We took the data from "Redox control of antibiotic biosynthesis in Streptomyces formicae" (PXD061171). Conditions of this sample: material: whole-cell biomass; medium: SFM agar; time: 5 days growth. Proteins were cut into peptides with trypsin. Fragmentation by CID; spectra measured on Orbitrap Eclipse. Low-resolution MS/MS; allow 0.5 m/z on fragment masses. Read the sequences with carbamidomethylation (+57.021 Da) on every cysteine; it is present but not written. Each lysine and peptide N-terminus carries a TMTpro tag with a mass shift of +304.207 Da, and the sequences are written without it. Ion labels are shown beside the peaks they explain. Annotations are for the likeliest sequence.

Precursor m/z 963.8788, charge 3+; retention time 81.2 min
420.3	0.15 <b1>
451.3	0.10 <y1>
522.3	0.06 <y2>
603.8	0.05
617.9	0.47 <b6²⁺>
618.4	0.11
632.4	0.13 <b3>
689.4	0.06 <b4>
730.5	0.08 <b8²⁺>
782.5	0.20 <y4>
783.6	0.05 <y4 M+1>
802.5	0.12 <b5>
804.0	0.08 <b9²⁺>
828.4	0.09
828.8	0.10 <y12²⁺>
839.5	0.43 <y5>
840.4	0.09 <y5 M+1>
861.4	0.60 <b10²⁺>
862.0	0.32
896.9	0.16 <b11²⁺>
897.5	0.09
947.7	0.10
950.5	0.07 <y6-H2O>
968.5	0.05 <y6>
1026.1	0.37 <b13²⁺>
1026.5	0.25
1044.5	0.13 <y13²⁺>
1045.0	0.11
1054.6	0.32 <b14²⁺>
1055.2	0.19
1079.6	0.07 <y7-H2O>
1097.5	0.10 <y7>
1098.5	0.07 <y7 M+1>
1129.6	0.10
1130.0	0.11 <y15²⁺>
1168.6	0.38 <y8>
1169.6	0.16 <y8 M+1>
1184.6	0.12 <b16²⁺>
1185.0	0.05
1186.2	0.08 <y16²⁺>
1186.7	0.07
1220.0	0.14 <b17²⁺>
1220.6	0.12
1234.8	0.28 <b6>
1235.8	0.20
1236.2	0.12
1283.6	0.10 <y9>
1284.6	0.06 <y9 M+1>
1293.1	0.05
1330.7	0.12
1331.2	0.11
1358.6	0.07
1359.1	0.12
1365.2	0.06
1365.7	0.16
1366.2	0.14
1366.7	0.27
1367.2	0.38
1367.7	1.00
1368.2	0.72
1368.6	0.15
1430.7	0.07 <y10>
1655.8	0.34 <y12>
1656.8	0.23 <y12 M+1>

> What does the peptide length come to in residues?
A total of 18 residues.

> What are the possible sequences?
DVLGLKPQFDAEEGPYAK
Confidence: confident

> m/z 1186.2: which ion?
The m/z 1186.2 peak is y16²⁺, meaning the last 16 residues (LGLKPQFDAEEGPYAK), charge 2+.

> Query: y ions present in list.
y1, y2, y4, y5, y6, y7, y8, y9, y10, y12, y13, y15 and y16.

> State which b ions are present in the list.
b1, b3, b4, b5, b6, b8, b9, b10, b11, b13, b14, b16 and b17.